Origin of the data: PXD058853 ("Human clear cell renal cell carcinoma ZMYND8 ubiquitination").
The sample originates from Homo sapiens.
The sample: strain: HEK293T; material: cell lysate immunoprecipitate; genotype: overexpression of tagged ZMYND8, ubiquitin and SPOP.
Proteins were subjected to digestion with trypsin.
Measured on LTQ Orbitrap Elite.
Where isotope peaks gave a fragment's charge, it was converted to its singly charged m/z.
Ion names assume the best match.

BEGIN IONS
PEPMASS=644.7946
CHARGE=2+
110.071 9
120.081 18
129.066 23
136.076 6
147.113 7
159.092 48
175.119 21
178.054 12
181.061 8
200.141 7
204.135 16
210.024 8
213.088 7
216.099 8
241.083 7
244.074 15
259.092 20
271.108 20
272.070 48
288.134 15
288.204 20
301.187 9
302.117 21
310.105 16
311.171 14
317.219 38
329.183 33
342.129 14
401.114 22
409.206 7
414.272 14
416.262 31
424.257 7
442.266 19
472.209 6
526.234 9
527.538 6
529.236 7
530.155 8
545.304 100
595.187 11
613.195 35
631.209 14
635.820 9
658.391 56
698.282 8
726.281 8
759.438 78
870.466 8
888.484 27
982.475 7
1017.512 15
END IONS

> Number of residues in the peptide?
10 amino acid residues.

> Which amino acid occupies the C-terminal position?
Residue: arginine (R).

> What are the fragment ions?
175.119 (y1 +R), 288.204 (y2 +L), 416.262 (y3 +Q), 545.304 (y4 +E), 658.391 (y5 +I), 759.438 (y6 +T), 888.484 (y7 +E), 272.070 (b2 +(-17.03)-QC(+57.02)), 401.114 (b3 +E), 530.155 (b4 +E), 631.209 (b5 +T), 870.466 (y7-H2O), 613.195 (b5-H2O), 726.281 (b6-H2O), 244.074 (a2), 241.083 (int EE-H2O), 259.092 (int EE)

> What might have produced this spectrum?
(-17.03)-QC(+57.02)EETIEQLR - 99%

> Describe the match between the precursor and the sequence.
The m/z calculates to 644.7955, so the error is -1.4 ppm.

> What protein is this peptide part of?
Zinc finger CCHC domain-containing protein 8 (ZCCHC8, Q6NZY4), residues 55 to 64.